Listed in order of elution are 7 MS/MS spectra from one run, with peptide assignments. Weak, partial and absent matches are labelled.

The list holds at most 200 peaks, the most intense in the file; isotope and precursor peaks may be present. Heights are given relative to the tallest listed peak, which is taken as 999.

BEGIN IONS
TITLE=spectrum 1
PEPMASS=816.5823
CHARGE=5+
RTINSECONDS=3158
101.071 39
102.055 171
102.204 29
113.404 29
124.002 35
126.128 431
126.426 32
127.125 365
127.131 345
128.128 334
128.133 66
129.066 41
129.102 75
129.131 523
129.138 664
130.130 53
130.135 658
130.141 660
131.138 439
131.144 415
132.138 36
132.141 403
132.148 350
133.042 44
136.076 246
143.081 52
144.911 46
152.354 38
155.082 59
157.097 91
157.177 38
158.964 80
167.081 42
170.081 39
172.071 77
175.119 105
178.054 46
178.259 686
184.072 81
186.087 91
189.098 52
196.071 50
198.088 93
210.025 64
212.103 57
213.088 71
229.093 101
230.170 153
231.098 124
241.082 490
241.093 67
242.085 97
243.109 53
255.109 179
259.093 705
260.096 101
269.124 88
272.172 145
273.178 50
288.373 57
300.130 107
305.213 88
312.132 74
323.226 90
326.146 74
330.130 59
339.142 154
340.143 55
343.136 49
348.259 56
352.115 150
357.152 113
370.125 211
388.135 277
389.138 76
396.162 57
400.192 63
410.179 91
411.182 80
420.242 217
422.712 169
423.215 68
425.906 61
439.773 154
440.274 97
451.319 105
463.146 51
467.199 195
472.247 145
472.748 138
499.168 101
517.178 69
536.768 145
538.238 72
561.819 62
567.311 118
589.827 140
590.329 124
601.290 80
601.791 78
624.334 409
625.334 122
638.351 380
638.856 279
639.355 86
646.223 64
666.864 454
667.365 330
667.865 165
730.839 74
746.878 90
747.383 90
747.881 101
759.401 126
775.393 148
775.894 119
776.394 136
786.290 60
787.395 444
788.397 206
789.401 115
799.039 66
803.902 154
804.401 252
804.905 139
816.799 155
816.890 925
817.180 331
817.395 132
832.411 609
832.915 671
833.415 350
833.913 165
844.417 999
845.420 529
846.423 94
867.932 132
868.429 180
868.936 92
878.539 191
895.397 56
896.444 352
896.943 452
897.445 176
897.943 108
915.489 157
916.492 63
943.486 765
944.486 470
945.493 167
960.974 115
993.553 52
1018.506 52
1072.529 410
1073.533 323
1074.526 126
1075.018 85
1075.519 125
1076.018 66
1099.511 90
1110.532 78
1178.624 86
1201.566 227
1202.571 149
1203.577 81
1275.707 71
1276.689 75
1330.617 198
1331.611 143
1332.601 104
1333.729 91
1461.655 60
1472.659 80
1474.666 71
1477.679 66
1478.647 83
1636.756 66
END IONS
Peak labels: b(5)+ (844.417); b(6)+ (943.486); EE internal (259.093); y(15)++ isotope (832.915); reporter ion (129.138); reporter ion (130.141); reporter ion (130.135); y(15)++ (832.411); b(5)+ isotope (845.420); reporter ion (129.131); EE-H2O internal (241.082); b(6)+ isotope (944.486); y(11)++ (666.864); y(17)++ isotope (896.943); b(4)+ (787.395); reporter ion (131.138); reporter ion (126.128); reporter ion (131.144); b(7)+ (1072.529); b(3)+ (624.334); reporter ion (132.141); y(10)++ (638.351); reporter ion (127.125); y(17)++ (896.444); reporter ion (132.148); y(15)++ 2nd isotope (833.415); reporter ion (127.131); reporter ion (128.128); y(11)++ isotope (667.365); b(7)+ isotope (1073.533); y(10)++ isotope (638.856); EEE internal (388.135); y(14)++ isotope (804.401); Y immonium (136.076); b(8)+ (1201.566); b(1)+ (420.242); EEE-H2O internal (370.125); b(4)+ isotope (788.397); b(9)+ (1330.617); y(5)+ (878.539); y(16)++ isotope (868.429); y(17)++ 2nd isotope (897.445); E immonium (102.055); b(6)+ 2nd isotope (945.493); y(11)++ 2nd isotope (667.865); y(15)++ 3rd isotope (833.913); a(6)+ (915.489); y(5)++ (439.773); y(14)++ (803.902); b(8)+ isotope (1202.571); y(13)++ (775.393); y(2)+ (272.172); b(9)+ isotope (1331.611); y(9)++ (589.827); y(14)++ 2nd isotope (804.905); y(13)++ 2nd isotope (776.394); y(16)++ (867.932); a(4)+ (759.401); EE-CO internal (231.098); y(9)++ isotope (590.329); b(3)+ isotope (625.334); y(13)++ isotope (775.894); b(2)+ (567.311); b(4)+ 2nd isotope (789.401); y(17)++ 3rd isotope (897.943); y(1)+ (175.119); EE internal isotope (260.096); GGGG internal (229.093); y(12)++ 2nd isotope (747.881); EE-H2O internal isotope (242.085); y(5)++ isotope (440.274); b(5)+ 2nd isotope (846.423); y(16)++ 2nd isotope (868.936); GV internal (157.097); AGG internal (186.087); y(12)++ isotope (747.383); y(12)++ (746.878); cleaved tag (305.213); GPGG internal (269.124); y(10)++ 2nd isotope (639.355); b(8)+ 2nd isotope (1203.577); GGG internal (172.071); EEE internal isotope (389.138); GV-CO internal (129.102); y(10)+ (1275.707); EEEE internal (517.178); reporter ion (128.133); a(6)+ isotope (916.492); y(10)+++ (425.906); EEA internal (330.130); GP internal (155.082); GPG internal (212.103); AGGG internal (243.109); reporter ion (130.130); AA internal (143.081); y(2)+ isotope (273.178); C(cam) immonium (133.042); AG internal (129.066); AG-CO internal (101.071); reporter ion (132.138)
Possible peptides:
- [TMTpro]-DFGYGVEEEEEEAAAGGGGGAGAGGGC[Carbamidomethyl]GPGGADSSK[TMTpro]PR selected as M+1 (confidence 99%)
From protein: Ras-related GTP-binding protein C (Rragc, Q99K70); Residues: 25-62

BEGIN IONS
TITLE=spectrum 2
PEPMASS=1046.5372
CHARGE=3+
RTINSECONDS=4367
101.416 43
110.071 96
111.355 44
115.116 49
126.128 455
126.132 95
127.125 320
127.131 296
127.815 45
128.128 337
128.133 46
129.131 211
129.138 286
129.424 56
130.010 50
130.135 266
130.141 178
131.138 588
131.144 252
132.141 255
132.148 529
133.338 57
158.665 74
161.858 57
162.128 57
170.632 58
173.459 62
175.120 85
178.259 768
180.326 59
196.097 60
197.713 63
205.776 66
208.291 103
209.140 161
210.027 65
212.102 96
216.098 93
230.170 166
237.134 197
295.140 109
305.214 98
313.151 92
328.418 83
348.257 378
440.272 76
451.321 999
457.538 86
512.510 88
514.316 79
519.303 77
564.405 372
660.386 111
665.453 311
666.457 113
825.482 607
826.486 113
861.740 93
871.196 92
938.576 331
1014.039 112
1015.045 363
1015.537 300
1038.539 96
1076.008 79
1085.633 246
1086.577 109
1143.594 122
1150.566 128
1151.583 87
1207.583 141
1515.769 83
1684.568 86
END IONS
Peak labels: y(1)+ (451.321); y(4)+ (825.482); reporter ion (131.138); reporter ion (132.148); reporter ion (126.128); y(2)+ (564.405); reporter ion (128.128); y(5)+ (938.576); reporter ion (127.125); y(3)+ (665.453); b(11)-CH4SO+ (1015.537); reporter ion (127.131); reporter ion (129.138); reporter ion (130.135); reporter ion (132.141); reporter ion (131.144); y(6)+ (1085.633); reporter ion (129.131); b(2)+ (237.134); reporter ion (130.141); a(2)+ (209.140); b(13)+ (1207.583); b(12)+ (1150.566); b(13)-CH4SO+ (1143.594); y(4)+ isotope (826.486); y(3)+ isotope (666.457); b(7)+ (660.386); PNT-H2O internal (295.140); b(12)-CH4SO+ (1086.577); cleaved tag (305.214); PN internal (212.102); H immonium (110.071); reporter ion (126.132); NT internal (216.098); PNT internal (313.151); reporter ion (128.133)
Possible peptides:
- HVGPGVLSM[Oxidation]ANAGPNTNGSQFFIC[Carbamidomethyl]TIK[TMTpro] (confidence 85%)
From protein: Peptidyl-prolyl cis-trans isomerase F, mitochondrial (Ppif, Q99KR7); Residues: 133-159

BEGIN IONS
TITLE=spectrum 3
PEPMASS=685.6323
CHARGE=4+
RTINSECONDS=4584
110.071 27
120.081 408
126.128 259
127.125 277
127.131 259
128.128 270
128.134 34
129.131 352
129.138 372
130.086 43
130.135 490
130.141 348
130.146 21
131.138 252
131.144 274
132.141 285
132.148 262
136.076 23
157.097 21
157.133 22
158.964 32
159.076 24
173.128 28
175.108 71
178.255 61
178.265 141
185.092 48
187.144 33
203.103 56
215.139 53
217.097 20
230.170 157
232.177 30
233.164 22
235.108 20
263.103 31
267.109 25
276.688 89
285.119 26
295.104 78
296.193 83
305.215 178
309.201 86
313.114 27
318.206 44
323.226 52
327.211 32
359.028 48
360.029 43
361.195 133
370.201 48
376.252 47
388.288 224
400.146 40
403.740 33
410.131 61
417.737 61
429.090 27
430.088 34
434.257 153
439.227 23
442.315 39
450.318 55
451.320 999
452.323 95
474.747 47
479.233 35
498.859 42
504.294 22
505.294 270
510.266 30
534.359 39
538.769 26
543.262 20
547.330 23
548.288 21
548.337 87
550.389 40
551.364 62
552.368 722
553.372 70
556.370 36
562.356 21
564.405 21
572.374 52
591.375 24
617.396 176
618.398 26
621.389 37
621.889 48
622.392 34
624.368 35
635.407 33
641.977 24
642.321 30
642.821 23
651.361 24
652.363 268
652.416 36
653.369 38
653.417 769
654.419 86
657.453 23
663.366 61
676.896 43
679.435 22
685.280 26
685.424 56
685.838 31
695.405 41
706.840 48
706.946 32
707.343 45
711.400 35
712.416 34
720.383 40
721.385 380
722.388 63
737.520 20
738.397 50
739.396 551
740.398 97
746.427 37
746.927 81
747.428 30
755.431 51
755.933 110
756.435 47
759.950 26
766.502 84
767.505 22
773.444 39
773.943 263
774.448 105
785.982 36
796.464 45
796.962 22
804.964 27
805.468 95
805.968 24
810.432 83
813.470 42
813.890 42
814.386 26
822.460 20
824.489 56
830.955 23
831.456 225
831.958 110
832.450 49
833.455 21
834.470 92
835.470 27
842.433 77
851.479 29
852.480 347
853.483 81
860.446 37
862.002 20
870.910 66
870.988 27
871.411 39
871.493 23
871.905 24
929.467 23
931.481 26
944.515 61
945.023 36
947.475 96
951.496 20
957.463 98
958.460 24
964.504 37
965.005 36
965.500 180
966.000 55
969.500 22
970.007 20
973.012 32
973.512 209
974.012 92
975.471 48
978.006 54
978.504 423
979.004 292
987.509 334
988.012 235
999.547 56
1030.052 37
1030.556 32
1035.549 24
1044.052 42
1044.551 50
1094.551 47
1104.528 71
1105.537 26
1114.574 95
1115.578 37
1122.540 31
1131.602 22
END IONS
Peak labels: y(1)+ (451.320); y(3)+ (653.417); y(2)+ (552.368); b(4)+ (739.396); reporter ion (130.135); b(13)-H2O++ (978.504); F immonium (120.081); b(4)-H2O+ (721.385); reporter ion (129.138); reporter ion (129.131); reporter ion (130.141); b(5)+ (852.480); b(13)++ (987.509); b(13)-H2O++ isotope (979.004); reporter ion (132.141); reporter ion (127.125); reporter ion (131.144); b(2)+ (505.294); reporter ion (128.128); b(3)+ (652.363); b(8)++ (773.943); reporter ion (132.148); reporter ion (126.128); reporter ion (127.131); reporter ion (131.138); b(13)++ isotope (988.012); b(9)++ (831.456); cleaved tag (305.215); b(1)+ (434.257); b(9)++ isotope (831.958); b(8)++ isotope (774.448); b(4)+ isotope (740.398); y(1)+ isotope (452.323); b(7)+ (1114.574); b(5)-H2O+ (834.470); y(2)++ (276.688); DK[TMTpro] internal (548.337); y(3)+ isotope (654.419); y(4)+ (766.502); FDK[TMTpro]D internal (810.432); b(5)+ isotope (853.483); TT-CO internal (175.108); y(2)+ isotope (553.372); b(4)-H2O+ isotope (722.388); DK[TMTpro]D internal (663.366); y(12)++ (944.515); a(5)+ (824.489); TT internal (203.103); b(6)+ (999.547); TI internal (215.139); b(14)++ isotope (1044.551); TT-H2O internal (185.092); y(3)-H2O++ (318.206); b(14)++ (1044.052); y(10)++ (813.470); FDK[TMTpro] internal (695.405); DK[TMTpro]DG internal (720.383); y(2)-H2O+ (534.359); b(3)+ isotope (653.369); b(7)+ isotope (1115.578); y(12)++ isotope (945.023); a(4)+ (711.400); a(3)+ (624.368); reporter ion (128.134); y(3)-H2O+ (635.407); TI-CO internal (187.144); y(3)++ (327.211); FD internal (263.103); GD[Dehydrated]GT internal (313.114); y(10)-NH3++ (804.964); y(11)++ (870.988); b(5)-H2O+ isotope (835.470); GT internal (159.076); y(11)++ isotope (871.493); y(4)+ isotope (767.505); reporter ion (130.146); FS-H2O internal (217.097); FS internal (235.108)
Possible peptides:
- [TMTpro]-EAFSLFDK[TMTpro]DGD[Dehydrated]GTITTK[TMTpro] (confidence 50%)
- [TMTpro]-EAFSLFDK[TMTpro]DGDGT[Dehydrated]ITTK[TMTpro] (confidence 30%)
Positional isomers that this scan does not fully resolve.

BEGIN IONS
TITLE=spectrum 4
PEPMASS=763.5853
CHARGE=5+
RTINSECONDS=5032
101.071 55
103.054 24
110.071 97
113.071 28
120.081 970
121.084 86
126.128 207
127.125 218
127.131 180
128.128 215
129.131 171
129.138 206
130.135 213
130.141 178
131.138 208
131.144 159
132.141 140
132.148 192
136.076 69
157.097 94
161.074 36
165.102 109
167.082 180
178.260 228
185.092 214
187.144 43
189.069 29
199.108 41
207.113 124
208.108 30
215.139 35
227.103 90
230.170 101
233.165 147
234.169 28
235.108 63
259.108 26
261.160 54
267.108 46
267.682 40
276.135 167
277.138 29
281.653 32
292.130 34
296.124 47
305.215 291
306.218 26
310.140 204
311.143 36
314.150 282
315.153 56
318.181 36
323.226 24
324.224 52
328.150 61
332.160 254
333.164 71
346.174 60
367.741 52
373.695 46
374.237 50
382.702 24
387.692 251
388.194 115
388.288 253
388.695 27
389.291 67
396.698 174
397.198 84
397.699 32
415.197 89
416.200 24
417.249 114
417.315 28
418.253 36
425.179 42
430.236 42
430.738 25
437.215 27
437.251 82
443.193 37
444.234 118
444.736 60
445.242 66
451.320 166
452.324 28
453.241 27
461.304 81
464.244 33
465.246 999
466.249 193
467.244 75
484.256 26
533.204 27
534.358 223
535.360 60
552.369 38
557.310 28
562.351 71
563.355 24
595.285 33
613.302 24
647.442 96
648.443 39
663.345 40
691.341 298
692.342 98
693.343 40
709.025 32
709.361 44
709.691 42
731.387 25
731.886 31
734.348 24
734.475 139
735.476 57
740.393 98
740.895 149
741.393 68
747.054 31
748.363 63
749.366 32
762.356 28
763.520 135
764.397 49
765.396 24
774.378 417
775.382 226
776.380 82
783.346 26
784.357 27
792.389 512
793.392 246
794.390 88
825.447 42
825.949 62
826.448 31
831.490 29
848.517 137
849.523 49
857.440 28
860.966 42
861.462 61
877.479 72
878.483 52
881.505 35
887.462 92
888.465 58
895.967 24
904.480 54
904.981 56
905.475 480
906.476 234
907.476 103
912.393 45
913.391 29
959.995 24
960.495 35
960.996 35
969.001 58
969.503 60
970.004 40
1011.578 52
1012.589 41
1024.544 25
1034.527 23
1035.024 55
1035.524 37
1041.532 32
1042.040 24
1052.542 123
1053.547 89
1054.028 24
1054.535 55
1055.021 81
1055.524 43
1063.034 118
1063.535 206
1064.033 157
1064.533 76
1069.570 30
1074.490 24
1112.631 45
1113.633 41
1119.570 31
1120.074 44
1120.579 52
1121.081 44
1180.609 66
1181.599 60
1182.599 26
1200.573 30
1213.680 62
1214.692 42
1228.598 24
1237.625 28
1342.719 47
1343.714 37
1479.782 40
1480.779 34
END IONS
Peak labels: b(1)+ (465.246); F immonium (120.081); b(4)+ (792.389); b(5)+ (905.475); b(4)-H2O+ (774.378); b(3)+ (691.341); cleaved tag (305.215); PSF-H2O internal (314.150); PSF internal (332.160); b(4)+ isotope (793.392); b(5)+ isotope (906.476); b(4)-H2O+ isotope (775.382); y(2)-CH4SO+ (534.358); reporter ion (127.125); reporter ion (128.128); reporter ion (130.135); reporter ion (131.138); reporter ion (126.128); reporter ion (129.138); PET-H2O internal (310.140); b(1)+ isotope (466.249); reporter ion (132.148); reporter ion (127.131); reporter ion (130.141); reporter ion (129.131); y(1)+ (451.320); reporter ion (131.144); reporter ion (132.141); y(4)-CH4SO+ (734.475); y(5)-CH4SO+ (848.517); b(6)+ (1052.542); b(5)+ 2nd isotope (907.476); b(3)+ isotope (692.342); H immonium (110.071); y(3)-CH4SO+ (647.442); b(5)-H2O+ (887.462); b(6)+ isotope (1053.547); b(4)+ 2nd isotope (794.390); F immonium isotope (121.084); a(1)+ (437.251); b(4)-H2O+ 2nd isotope (776.380); a(5)+ (877.479); PSF internal isotope (333.164); Y immonium (136.076); b(7)+ (1180.609); PSFI internal (445.242); y(12)-CH4SO++ isotope (825.949); y(8)-CH4SO+ (1213.680); PET internal (328.150); y(2)-CH4SO+ isotope (535.360); b(5)-H2O+ isotope (888.465); y(4)-CH4SO+ isotope (735.476); PSF-H2O internal isotope (315.153); Q immonium (101.071); y(6)-CH4SO+ (1011.578); a(5)+ isotope (878.483); a(4)+ (764.397); y(5)-CH4SO+ isotope (849.523); y(9)-CH4SO+ (1342.719); y(7)-CH4SO+ (1112.631); y(8)-CH4SO+ isotope (1214.692); y(12)-CH4SO++ (825.447); y(7)-CH4SO+ isotope (1113.633); y(6)-CH4SO+ isotope (1012.589); a(3)+ (663.345); b(3)+ 2nd isotope (693.343); y(10)-CH4SO+ (1479.782); y(3)-CH4SO+ isotope (648.443); y(9)-CH4SO+ isotope (1343.714); b(6)-H2O+ isotope (1035.524); FIG internal (318.181); PET-H2O internal isotope (311.143); y(10)-CH4SO+ isotope (1480.779); y(25)+++ (1041.532); y(12)-CH4SO++ 2nd isotope (826.448); y(12)++ (857.440); y(1)+ isotope (452.324); GIHE internal (437.215); cleaved tag isotope (306.218); a(6)+ (1024.544); a(4)+ isotope (765.396); b(6)-H2O+ (1034.527)
Possible peptides:
- [TMTpro]-C[Carbamidomethyl]PETLFQPSFIGMESAGIHETTYNSIM[Oxidation]K[TMTpro] selected as M+1 (confidence 75%)
- [TMTpro]-C[Carbamidomethyl]PETLFQPSFIGM[Oxidation]ESAGIHETTYNSIMK[TMTpro] selected as M+1 (confidence 5%)
Positional isomers that this scan does not fully resolve.

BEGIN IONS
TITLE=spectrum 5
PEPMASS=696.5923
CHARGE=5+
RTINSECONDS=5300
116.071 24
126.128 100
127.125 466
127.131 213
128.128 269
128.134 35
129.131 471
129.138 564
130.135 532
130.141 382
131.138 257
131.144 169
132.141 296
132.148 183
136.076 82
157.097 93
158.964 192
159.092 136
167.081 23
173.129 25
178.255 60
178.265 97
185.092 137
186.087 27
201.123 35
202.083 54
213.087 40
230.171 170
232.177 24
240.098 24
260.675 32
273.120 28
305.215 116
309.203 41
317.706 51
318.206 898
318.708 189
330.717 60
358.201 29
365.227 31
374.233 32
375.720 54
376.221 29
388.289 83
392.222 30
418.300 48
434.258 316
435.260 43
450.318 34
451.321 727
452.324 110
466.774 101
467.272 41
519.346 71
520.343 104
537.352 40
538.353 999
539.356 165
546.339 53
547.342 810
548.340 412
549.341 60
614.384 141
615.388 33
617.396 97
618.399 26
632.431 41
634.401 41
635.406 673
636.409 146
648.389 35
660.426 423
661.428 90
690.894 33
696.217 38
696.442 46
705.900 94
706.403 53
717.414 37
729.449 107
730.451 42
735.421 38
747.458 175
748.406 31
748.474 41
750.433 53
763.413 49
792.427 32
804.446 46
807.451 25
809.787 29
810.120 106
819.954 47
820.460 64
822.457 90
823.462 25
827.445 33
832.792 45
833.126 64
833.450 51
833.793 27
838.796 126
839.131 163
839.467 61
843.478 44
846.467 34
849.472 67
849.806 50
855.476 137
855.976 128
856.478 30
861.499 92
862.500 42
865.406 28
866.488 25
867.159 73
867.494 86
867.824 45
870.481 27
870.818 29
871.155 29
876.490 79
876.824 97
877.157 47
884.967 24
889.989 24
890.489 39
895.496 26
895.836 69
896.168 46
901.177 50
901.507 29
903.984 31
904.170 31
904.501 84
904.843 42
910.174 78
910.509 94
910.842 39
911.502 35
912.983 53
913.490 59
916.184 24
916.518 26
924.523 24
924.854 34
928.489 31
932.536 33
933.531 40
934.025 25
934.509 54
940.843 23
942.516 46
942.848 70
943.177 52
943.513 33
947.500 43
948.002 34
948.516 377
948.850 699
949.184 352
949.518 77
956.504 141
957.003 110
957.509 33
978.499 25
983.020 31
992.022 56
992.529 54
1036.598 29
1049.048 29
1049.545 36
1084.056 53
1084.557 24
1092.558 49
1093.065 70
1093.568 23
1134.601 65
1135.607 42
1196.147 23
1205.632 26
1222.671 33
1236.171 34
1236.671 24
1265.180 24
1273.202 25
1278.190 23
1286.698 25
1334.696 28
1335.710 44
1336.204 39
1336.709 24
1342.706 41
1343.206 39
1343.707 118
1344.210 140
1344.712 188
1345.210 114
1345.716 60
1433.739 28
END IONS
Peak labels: y(2)+ (538.353); y(3)++ (318.206); b(2)+ (547.342); y(1)+ (451.321); b(20)+++ isotope (948.850); y(3)+ (635.406); reporter ion (129.138); reporter ion (130.135); reporter ion (129.131); reporter ion (127.125); b(3)+ (660.426); DK[TMTpro] internal (548.340); reporter ion (130.141); b(20)+++ (948.516); b(20)+++ 2nd isotope (949.184); b(1)+ (434.258); reporter ion (132.141); reporter ion (128.128); reporter ion (131.138); reporter ion (127.131); y(3)++ isotope (318.708); y(9)+ isotope (1344.712); reporter ion (132.148); b(4)+ (747.458); reporter ion (131.144); y(2)+ isotope (539.356); b(17)+++ isotope (839.131); y(3)+ isotope (636.409); PS internal (185.092); b(17)+++ (838.796); y(9)+ (1343.707); cleaved tag (305.215); y(1)+ isotope (452.324); b(4)-H2O+ (729.449); b(16)+++ isotope (810.120); y(2)-H2O+ (520.343); reporter ion (126.128); y(3)-H2O+ (617.396); b(18)+++ isotope (876.824); b(19)+++ isotope (910.509); PS-CO internal (157.097); b(5)+ (861.499); b(3)+ isotope (661.428); Y immonium (136.076); b(18)+++ (876.490); b(19)+++ (910.174); b(20)+++ 3rd isotope (949.518); a(2)+ (519.346); y(17)+++ (849.472); b(8)+ (1134.601); y(16)+++ (820.460); b(17)+++ 2nd isotope (839.467); y(9)+ 2nd isotope (1345.716); DK[TMTpro] internal isotope (549.341); SN internal (202.083); y(4)++ (375.720); y(4)+ (750.433); y(17)+++ isotope (849.806); b(18)+++ 2nd isotope (877.157); b(1)+ isotope (435.260); b(8)+ isotope (1135.607); b(4)-H2O+ isotope (730.451); b(5)+ isotope (862.500); y(3)-H2O++ (309.203); a(3)+ (632.431); DP internal (213.087); b(12)++ (933.531); b(19)+++ 2nd isotope (910.842); IS internal (201.123); reporter ion (128.134); b(6)+ (932.536); y(2)-H2O++ (260.675); y(4)++ isotope (376.221); b(16)+++ (809.787); b(11)+ (1433.739); SNA internal (273.120); NA internal (186.087); b(9)+ (1205.632); y(3)-H2O+ isotope (618.399); IS-CO internal (173.129); b(12)++ isotope (934.025); b(12)-H2O++ (924.523); y(17)-NH3++ (1265.180); PS-H2O internal (167.081)
Possible peptides:
- [TMTpro]-ELISNASDALDK[TMTpro]IRYESLTDPSK[TMTpro] selected as M+1 (confidence 99%)
From protein: Heat shock protein HSP 90-beta (Hsp90ab1, P11499); Residues: 42-64

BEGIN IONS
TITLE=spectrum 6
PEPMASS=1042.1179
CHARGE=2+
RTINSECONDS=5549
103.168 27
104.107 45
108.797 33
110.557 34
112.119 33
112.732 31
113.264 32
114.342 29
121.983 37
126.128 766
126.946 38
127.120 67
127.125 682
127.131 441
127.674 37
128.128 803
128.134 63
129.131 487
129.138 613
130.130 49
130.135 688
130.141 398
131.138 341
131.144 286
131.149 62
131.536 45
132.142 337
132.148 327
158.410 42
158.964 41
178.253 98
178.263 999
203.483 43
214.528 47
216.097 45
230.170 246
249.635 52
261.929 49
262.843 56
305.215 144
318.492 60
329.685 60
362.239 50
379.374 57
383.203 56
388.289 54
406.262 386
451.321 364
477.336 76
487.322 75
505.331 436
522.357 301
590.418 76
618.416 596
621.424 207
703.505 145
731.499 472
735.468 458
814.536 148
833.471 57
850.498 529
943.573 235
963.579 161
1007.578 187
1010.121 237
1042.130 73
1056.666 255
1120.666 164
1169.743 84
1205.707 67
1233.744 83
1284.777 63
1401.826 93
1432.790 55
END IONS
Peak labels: reporter ion (128.128); reporter ion (126.128); reporter ion (130.135); reporter ion (127.125); reporter ion (129.138); b(3)+ (618.416); y(5)+ (850.498); reporter ion (129.131); b(4)+ (731.499); y(4)+ (735.468); reporter ion (127.131); b(2)+ (505.331); reporter ion (130.141); b(1)+ (406.262); y(1)+ (451.321); reporter ion (131.138); reporter ion (132.142); reporter ion (132.148); y(2)+ (522.357); reporter ion (131.144); b(7)-CH4SO+ (1056.666); parent-CH4SO++ (1010.121); b(6)-CH4SO+ (943.573); y(3)+ (621.424); b(6)+ (1007.578); b(7)+ (1120.666); y(6)+ (963.579); b(5)-CH4SO+ (814.536); a(4)+ (703.505); cleaved tag (305.215); y(10)-CH4SO+ (1401.826); b(8)-CH4SO+ (1169.743); b(8)+ (1233.744); a(2)+ (477.336); a(3)+ (590.418); b(2)-H2O+ (487.322); y(8)+ (1205.707); reporter ion (127.120); reporter ion (128.134); b(9)-CH4SO+ (1284.777); reporter ion (131.149); y(5)-NH3+ (833.471); reporter ion (130.130)
Possible peptides:
- [TMTpro]-TVLIM[Oxidation]ELIN[Deamidated]NVAK[TMTpro] (confidence 98%)
From protein: ATP synthase F(1) complex catalytic subunit beta, mitochondrial (Atp5f1b, P56480); Residues: 213-225

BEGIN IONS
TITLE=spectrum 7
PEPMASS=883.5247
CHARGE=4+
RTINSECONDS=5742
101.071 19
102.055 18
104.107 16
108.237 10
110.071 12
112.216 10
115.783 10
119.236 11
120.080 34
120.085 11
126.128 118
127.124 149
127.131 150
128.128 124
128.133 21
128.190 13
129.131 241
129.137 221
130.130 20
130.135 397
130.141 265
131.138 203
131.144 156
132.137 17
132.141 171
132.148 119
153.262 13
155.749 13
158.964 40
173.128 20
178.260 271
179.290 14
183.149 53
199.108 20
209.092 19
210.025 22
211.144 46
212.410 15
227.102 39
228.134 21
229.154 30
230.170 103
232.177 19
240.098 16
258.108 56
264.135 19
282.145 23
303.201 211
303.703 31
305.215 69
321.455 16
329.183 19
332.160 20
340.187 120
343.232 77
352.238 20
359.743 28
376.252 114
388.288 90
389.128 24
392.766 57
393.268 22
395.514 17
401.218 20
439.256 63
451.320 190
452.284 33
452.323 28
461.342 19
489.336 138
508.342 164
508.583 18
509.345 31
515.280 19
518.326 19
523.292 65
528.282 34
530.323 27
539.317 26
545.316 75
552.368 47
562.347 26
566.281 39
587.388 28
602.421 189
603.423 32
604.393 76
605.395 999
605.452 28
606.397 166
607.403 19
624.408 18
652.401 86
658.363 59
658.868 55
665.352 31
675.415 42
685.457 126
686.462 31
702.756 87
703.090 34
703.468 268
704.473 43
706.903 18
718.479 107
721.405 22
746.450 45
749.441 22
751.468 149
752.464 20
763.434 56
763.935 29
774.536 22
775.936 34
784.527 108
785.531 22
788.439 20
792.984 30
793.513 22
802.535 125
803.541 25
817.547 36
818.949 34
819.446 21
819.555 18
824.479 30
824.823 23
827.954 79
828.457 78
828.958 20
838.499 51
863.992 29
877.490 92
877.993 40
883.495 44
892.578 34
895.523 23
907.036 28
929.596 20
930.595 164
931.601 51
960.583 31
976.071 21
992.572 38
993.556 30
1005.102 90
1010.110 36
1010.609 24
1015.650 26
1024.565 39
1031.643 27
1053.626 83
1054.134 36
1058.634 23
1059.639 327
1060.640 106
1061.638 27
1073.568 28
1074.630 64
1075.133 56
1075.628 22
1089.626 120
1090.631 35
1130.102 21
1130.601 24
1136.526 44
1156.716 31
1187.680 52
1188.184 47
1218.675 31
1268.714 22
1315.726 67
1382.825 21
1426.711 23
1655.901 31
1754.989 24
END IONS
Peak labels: y(3)+ (605.395); reporter ion (130.135); b(7)+ (1059.639); b(4)+ (703.468); reporter ion (130.141); reporter ion (129.131); reporter ion (129.137); y(3)++ (303.201); reporter ion (131.138); y(1)+ (451.320); b(3)+ (602.421); reporter ion (132.141); y(3)+ isotope (606.397); y(2)+ (508.342); b(6)+ (930.595); reporter ion (131.144); reporter ion (127.131); reporter ion (127.124); b(2)+ (489.336); b(4)-H2O+ (685.457); b(5)+ (802.535); reporter ion (128.128); EPL internal (340.187); reporter ion (132.148); reporter ion (126.128); b(1)+ (376.252); b(5)-H2O+ (784.527); y(4)+ (718.479); b(7)+ isotope (1060.640); cleaved tag (305.215); b(14)++ (1074.630); PLEV internal (439.256); QE internal (258.108); b(14)++ isotope (1075.133); PL-CO internal (183.149); b(16)++ (1187.680); b(6)+ isotope (931.601); b(16)++ isotope (1188.184); PL internal (211.144); b(4)+ isotope (704.473); PEPLE internal (566.281); EP internal (227.102); PSFVK[TMTpro]E internal (992.572); y(5)+ (817.547); b(13)++ (1010.110); PPSFV internal (528.282); F immonium (120.080); b(3)+ isotope (603.423); y(3)++ isotope (303.703); y(2)+ isotope (509.345); PEPLEV internal (665.352); PPSFVK[TMTpro] internal (960.583); b(4)-H2O+ isotope (686.462); y(17)+++ (824.479); y(1)+ isotope (452.323); y(4)++ (359.743); y(3)-H2O+ (587.388); a(7)+ (1031.643); b(7)+ 2nd isotope (1061.638); b(5)+ isotope (803.541); b(13)++ isotope (1010.609); PPS internal (282.145); a(5)+ (774.536); b(5)-H2O+ isotope (785.531); b(14)++ 2nd isotope (1075.628); y(10)+ (1382.825); reporter ion (128.133); VQ internal (228.134); EP-CO internal (199.108); PSF internal (332.160); reporter ion (130.130); EP-H2O internal (209.092); y(3)+ 2nd isotope (607.403); a(2)+ (461.342); Q immonium (101.071); TVQ internal (329.183); PPS-H2O internal (264.135); E immonium (102.055); reporter ion (132.137); QE-H2O internal (240.098)
Possible peptides:
- [TMTpro]-ALLTVQEPPSFVK[TMTpro]EPEPLEVLPGK[TMTpro] selected as M+1 (confidence 99%)
From protein: Titin (Ttn, A2ASS6); Residues: 6773-6796

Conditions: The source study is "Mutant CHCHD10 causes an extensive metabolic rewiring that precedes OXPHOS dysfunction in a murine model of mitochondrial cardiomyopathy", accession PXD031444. The specimen is from Mus musculus. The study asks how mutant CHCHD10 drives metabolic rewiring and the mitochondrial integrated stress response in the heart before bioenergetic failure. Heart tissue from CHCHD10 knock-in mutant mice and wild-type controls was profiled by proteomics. Sample conditions: material: heart. Enzyme used for proteolysis: trypsin. Fragmentation was carried out by HCD, with Orbitrap Fusion Lumos as the instrument.